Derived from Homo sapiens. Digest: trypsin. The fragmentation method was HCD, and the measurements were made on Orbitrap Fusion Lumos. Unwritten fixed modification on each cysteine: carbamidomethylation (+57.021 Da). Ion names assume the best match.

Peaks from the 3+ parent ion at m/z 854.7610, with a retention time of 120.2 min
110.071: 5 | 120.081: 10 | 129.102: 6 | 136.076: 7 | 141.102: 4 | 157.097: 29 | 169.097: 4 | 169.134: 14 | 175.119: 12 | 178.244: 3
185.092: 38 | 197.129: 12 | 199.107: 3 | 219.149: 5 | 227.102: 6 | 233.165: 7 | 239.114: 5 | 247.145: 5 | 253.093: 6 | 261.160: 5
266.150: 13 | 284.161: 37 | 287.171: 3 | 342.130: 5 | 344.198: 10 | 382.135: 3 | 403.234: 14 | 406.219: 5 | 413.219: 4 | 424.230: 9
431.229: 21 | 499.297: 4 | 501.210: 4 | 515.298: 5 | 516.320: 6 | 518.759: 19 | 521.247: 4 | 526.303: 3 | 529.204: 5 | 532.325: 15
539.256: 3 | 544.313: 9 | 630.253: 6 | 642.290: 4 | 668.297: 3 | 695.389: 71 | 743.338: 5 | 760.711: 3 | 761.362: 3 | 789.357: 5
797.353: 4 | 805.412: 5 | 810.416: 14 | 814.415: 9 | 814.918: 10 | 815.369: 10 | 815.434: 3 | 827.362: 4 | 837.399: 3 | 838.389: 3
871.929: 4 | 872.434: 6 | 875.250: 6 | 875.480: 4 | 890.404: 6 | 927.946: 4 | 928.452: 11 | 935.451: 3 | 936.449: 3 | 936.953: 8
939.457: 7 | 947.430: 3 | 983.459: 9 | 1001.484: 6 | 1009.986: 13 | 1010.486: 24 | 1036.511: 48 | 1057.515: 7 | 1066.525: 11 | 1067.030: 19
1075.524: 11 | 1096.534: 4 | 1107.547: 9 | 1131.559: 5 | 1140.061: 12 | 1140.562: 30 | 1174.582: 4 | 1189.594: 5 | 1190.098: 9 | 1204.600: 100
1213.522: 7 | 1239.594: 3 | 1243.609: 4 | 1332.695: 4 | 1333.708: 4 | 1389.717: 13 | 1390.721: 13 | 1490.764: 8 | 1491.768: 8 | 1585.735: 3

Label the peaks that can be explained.
110.071 -> H immonium, 120.081 -> F immonium, 136.076 -> Y immonium, 141.102 -> internal-PA-28, 157.097 -> a2, 169.097 -> internal-PA, 169.134 -> internal-PV-28, 175.119 -> y1, 185.092 -> b2, 197.129 -> internal-PV, 199.107 -> internal-PE-28, 219.149 -> internal-VF-28, 227.102 -> internal-PE, 233.165 -> internal-FL-28, 239.114 -> internal-HT, 247.145 -> internal-VF, 253.093 -> internal-DH, 261.160 -> internal-FL, 266.150 -> b3-18, 284.161 -> b3, 287.171 -> internal-TGK, 342.130 -> internal-PED, 344.198 -> internal-PVF, 382.135 -> internal-EDH, 403.234 -> a4, 413.219 -> b4-18, 424.230 -> internal-HTGK, 431.229 -> b4, 515.298 -> y4-17, 516.320 -> a5, 518.759 -> y8^2+, 526.303 -> b5-18, 529.204 -> internal-FEDH, 532.325 -> y4, 544.313 -> b5, 695.389 -> y5, 805.412 -> y14-18^2+, 810.416 -> y6, 814.415 -> y14^2+, 814.918 -> y14^2+ iso1, 871.929 -> y15^2+, 872.434 -> y15^2+ iso1, 927.946 -> y16-17^2+, 935.451 -> b8, 936.449 -> y16^2+, 939.457 -> y7, 1009.986 -> y17^2+, 1010.486 -> y17^2+ iso1, 1036.511 -> y8, 1057.515 -> y18-18^2+, 1066.525 -> y18^2+, 1067.030 -> y18^2+ iso1, 1107.547 -> y9, 1140.061 -> y19^2+, 1140.562 -> y19^2+ iso1, 1189.594 -> y20^2+, 1190.098 -> y20^2+ iso1, 1204.600 -> y10, 1332.695 -> y11, 1333.708 -> y11 iso1, 1389.717 -> y12, 1390.721 -> y12 iso1, 1490.764 -> y13, 1491.768 -> y13 iso1

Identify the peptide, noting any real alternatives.
SPVFLFEDHTGKPAPEDYPLFR
How sure: 99%

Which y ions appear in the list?
y1, y4, y5, y6, y7, y8, y9, y10, y11, y12, y13, y14, y15, y16, y17, y18, y19 and y20.

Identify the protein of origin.
Collagen alpha-1(XI) chain (COL11A1, P12107), residues 134 to 155.

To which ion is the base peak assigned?
At m/z 1204.600: y10, corresponding to the last 10 residues (PAPEDYPLFR), charge 1+.